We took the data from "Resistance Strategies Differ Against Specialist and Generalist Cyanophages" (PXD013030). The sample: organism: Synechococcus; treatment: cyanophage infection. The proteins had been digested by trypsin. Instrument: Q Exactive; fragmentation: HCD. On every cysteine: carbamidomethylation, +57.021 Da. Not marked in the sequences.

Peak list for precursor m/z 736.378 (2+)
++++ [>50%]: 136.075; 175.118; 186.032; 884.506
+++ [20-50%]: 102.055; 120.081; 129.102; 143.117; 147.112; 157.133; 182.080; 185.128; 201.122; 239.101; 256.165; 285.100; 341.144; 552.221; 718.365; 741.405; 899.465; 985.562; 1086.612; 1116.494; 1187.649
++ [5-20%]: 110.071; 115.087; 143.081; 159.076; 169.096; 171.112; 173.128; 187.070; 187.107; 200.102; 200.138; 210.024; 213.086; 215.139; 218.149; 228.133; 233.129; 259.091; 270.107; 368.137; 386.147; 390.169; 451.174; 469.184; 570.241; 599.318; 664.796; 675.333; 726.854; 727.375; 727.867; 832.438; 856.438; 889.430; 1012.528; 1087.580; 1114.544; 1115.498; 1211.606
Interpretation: M[+15.9949]IELLEQPQQAR [0.65]
Precursor neutral mass: 1470.741 Da
Annotation: 102.055 Imm-E, 175.118 y1, 233.129 a2, 390.169 b3, 599.318 y5, 727.375 y6, 727.867 parent-NH3^2+, 856.438 y7